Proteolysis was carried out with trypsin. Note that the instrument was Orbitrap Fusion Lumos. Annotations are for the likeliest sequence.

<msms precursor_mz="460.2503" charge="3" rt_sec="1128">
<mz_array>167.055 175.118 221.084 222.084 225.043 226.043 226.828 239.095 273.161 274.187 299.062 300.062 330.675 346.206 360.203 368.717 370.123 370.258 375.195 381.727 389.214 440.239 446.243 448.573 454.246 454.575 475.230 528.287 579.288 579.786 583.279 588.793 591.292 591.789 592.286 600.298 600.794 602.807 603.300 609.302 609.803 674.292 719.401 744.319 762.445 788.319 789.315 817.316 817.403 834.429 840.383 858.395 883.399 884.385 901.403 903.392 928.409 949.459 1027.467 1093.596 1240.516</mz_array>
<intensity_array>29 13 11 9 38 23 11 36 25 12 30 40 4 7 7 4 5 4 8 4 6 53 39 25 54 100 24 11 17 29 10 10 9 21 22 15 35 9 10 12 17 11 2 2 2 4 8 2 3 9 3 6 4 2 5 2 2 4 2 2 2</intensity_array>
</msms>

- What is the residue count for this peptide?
  Length: 8 residues.

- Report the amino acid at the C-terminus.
  It is arginine (R).

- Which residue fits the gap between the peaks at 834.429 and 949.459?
  The distance between the peaks is 115.030, which fits the residue mass of aspartate (D), 115.027.

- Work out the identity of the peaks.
  y1 = 175.12 | y2 = 274.19 | y4 2+ = 273.16 | y5 2+ = 330.68 | b3 = 719.40 | b3 2+ = 360.20 | b4 = 834.43 | b5 = 949.46 | b5 2+ = 475.23 | y4-NH3 = 528.29 | y7-NH3 = 901.40 | b4-NH3 = 817.40 | precursor-H2O 3+ = 454.25 | precursor-NH3 3+ = 454.58

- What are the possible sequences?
  (tmtpro)-REEDDRVR (0.95)